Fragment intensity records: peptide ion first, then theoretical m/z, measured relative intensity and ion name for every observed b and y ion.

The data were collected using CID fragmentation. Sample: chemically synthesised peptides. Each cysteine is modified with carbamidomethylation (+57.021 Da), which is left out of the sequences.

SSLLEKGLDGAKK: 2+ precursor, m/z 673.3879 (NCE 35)
275.21 | 11 y2; 288.16 | 17 b3; 316.19 | 1 y6²⁺; 346.24 | 2 y3; 358.20 | 2 b7²⁺; 401.24 | 10 b4; 403.27 | 67 y4; 472.26 | 2 b9²⁺
473.27 | 3 y9²⁺; 518.29 | 17 y5; 529.81 | 48 y10²⁺; 530.28 | 48 b5; 536.29 | 2 b11²⁺; 586.36 | 40 y11²⁺; 600.34 | 7 b12²⁺; 629.87 | 11 y12²⁺
631.38 | 15 y6; 658.38 | 11 b6; 688.40 | 100 y7; 715.40 | 8 b7; 816.49 | 83 y8; 828.48 | 13 b8; 943.51 | 88 b9; 945.54 | 70 y9
1000.53 | 3 b10; 1058.62 | 24 y10; 1071.57 | 34 b11; 1171.70 | 3 y11; 1199.66 | 46 b12; 1258.74 | 1 y12

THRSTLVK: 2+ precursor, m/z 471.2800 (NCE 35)
147.11 | 19 y1; 239.11 | 5 b2; 246.18 | 8 y2; 348.69 | 18 b6²⁺; 352.23 | 1 y6²⁺; 359.27 | 6 y3; 395.21 | 4 b3; 398.23 | 78 b7²⁺
420.76 | 14 y7²⁺; 460.31 | 4 y4; 482.25 | 1 b4; 547.34 | 5 y5; 583.29 | 8 b5; 696.38 | 35 b6; 703.45 | 8 y6; 795.45 | 100 b7
840.51 | 1 y7

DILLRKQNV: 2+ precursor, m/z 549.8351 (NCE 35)
229.12 | 15 b2; 232.13 | 4 y2; 306.20 | 1 b5²⁺; 322.70 | 1 y5²⁺; 342.20 | 15 b3; 360.19 | 3 y3; 379.24 | 7 y6²⁺; 434.27 | 13 b7²⁺
435.78 | 50 y7²⁺; 455.29 | 1 b4; 488.28 | 7 y4; 492.32 | 100 y8²⁺; 611.39 | 10 b5; 644.38 | 16 y5; 739.48 | 25 b6; 757.47 | 23 y6
867.54 | 12 b7; 870.55 | 18 y7; 981.58 | 1 b8; 983.64 | 1 y8

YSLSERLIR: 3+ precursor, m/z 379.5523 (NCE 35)
175.12 | 1 y1; 201.15 | 1 y3²⁺; 251.10 | 17 b2; 279.20 | 3 y4²⁺; 288.20 | 1 y2; 343.72 | 2 y5²⁺; 364.19 | 1 b3; 387.24 | 18 y6²⁺
401.29 | 2 y3; 443.78 | 100 y7²⁺; 451.22 | 1 b4; 481.77 | 1 b8²⁺; 487.29 | 75 y8²⁺; 557.39 | 1 y4; 580.26 | 1 b5; 686.43 | 1 y5
849.45 | 1 b7

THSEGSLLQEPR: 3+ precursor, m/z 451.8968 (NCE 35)
136.59 | 1 y2²⁺; 175.12 | 1 y1; 201.11 | 3 y3²⁺; 228.10 | 1 b4²⁺; 239.11 | 1 b2; 256.61 | 6 b5²⁺; 265.14 | 10 y4²⁺; 272.17 | 12 y2
300.12 | 1 b6²⁺; 321.68 | 25 y5²⁺; 326.15 | 1 b3; 356.67 | 17 b7²⁺; 378.22 | 3 y6²⁺; 401.21 | 28 y3; 413.21 | 100 b8²⁺; 421.74 | 1 y7²⁺
455.19 | 1 b4; 477.24 | 22 b9²⁺; 512.21 | 4 b5; 529.27 | 85 y4; 541.76 | 17 b10²⁺; 599.24 | 6 b6; 626.82 | 1 y11²⁺; 642.36 | 14 y5
712.33 | 41 b7; 755.44 | 1 y6; 825.41 | 8 b8; 842.47 | 1 y7; 953.47 | 1 b9

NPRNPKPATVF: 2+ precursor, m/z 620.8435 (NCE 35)
212.10 | 1 b2; 265.15 | 2 y2; 290.15 | 1 b5²⁺; 354.20 | 1 b6²⁺; 366.20 | 2 y3; 368.20 | 17 b3; 402.73 | 4 b7²⁺; 437.24 | 6 y4
437.25 | 6 y8²⁺; 438.25 | 11 b8²⁺; 482.25 | 26 b4; 488.77 | 15 b9²⁺; 515.30 | 22 y9²⁺; 534.29 | 47 y5; 538.30 | 98 b10²⁺; 563.82 | 13 y10²⁺
579.30 | 8 b5; 662.39 | 3 y6; 707.39 | 100 b6; 759.44 | 6 y7; 804.45 | 1 b7; 873.48 | 4 y8; 875.48 | 11 b8; 976.53 | 1 b9
1029.58 | 1 y9; 1075.60 | 1 b10; 1126.64 | 1 y10

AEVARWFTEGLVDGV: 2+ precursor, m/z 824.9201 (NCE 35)
290.13 | 9 y3; 300.16 | 3 b3; 371.19 | 13 b4; 389.20 | 16 y4; 481.25 | 1 b8²⁺; 502.29 | 5 y5; 527.29 | 20 b5; 545.77 | 2 b9²⁺
559.31 | 23 y6; 574.28 | 17 b10²⁺; 630.82 | 100 b11²⁺; 639.83 | 1 y11²⁺; 675.35 | 2 y12²⁺; 680.36 | 93 b12²⁺; 688.35 | 26 y7; 713.37 | 15 b6
724.88 | 5 y13²⁺; 737.87 | 42 b13²⁺; 766.38 | 61 b14²⁺; 789.40 | 56 y8; 789.40 | 56 y14²⁺; 860.44 | 86 b7; 936.47 | 13 y9; 961.49 | 44 b8
1090.53 | 82 b9; 1122.55 | 14 y10; 1147.55 | 22 b10; 1260.64 | 85 b11; 1278.65 | 5 y11; 1349.68 | 4 y12; 1359.71 | 54 b12; 1448.75 | 1 y13
1474.73 | 1 b13; 1531.75 | 1 b14